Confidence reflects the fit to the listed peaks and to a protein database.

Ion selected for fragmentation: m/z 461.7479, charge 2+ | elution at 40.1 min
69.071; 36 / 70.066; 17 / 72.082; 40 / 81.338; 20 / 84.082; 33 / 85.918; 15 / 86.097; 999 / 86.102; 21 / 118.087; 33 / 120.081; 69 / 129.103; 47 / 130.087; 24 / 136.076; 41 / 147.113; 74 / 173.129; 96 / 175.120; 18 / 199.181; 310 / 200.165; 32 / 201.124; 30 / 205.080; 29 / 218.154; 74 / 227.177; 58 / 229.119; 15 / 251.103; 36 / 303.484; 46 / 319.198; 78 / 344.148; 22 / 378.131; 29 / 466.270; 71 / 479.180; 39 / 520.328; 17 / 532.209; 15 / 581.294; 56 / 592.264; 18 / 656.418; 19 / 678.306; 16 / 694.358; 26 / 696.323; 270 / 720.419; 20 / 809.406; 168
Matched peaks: 147.113 is y1 +K, 218.154 is y2 +A, 319.198 is y3 +T, 466.270 is y4 +F, 581.294 is y5 +D, 696.323 is y6 +D, 809.406 is y7 +L, 227.177 is b2 +IL, 129.103 is y1-H2O, 130.087 is y1-NH3, 201.124 is y2-NH3, 678.306 is y6-H2O, 199.181 is a2, 229.119 is int(LD), 344.148 is int(LDD), 378.131 is int(DDF), 479.180 is int(DDFT), 84.082 is K-NH3 immonium, 86.097 is L/I immonium, 120.081 is F immonium
Candidates:
  ILDDFTAK - 99%
Molecular formula: C42H67N9O14 | Precursor mass error: +0.5 ppm | Intensity explained: 81% | Stretches of unproven order: none

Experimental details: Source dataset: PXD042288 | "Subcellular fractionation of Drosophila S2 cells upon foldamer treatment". The sample is from Drosophila melanogaster. Sample details: material: cultured cells; medium: Schneider's Drosophila medium; time: 48 h. Digestion enzyme: trypsin. Peptides were fragmented with HCD and the spectra were recorded on Q Exactive HF.